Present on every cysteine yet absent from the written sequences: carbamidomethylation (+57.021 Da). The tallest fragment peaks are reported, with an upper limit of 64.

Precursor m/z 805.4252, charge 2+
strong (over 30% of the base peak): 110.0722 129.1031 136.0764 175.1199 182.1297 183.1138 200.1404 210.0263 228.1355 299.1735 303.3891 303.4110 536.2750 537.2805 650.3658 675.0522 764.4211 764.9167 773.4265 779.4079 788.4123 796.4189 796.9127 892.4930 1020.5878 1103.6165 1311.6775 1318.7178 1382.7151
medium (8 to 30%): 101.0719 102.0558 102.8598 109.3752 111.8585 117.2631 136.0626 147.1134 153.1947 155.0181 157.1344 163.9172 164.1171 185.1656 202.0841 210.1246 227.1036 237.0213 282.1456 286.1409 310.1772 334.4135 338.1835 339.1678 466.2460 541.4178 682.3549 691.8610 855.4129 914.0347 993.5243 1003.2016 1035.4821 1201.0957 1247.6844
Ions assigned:
* 892.4930 = y7
* 200.1404 = a2
* 796.9127 = p-NH3^2+
* 779.4079 = y6
* 175.1199 = y1
* 1318.7178 = y12-CH4SO
* 796.4189 = p-H2O^2+
* 650.3658 = y5
* 773.4265 = p-CH4SO^2+
* 537.2805 = y4
* 1020.5878 = y8
* 136.0764 = immonium Y
* 228.1355 = b2
* 299.1735 = b3
* 1382.7151 = y12
* 1311.6775 = y11
* 338.1835 = y2
* 466.2460 = y3
* 282.1456 = b3-NH3
* 1247.6844 = y11-CH4SO
* 101.0719 = a1
* 339.1678 = b4-NH3
* 210.1246 = b2-H2O
* 691.8610 = y12^2+
* 102.0558 = immonium E
Candidate: QVAGSM(ox)KLELAQYR
Conf.: near certain, 99%
Could also be: none in contention
PTMs: oxidation on M6
Molecular formula: C69H116N20O22S
Error: +4.0 ppm
Matched intensity: 49%
Residues whose order the peaks leave open: Q1-V2, G4-M6

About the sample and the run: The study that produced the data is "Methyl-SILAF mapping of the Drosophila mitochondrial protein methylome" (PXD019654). Species: Drosophila melanogaster. The proteins had been digested by trypsin. Fragmentation type: HCD.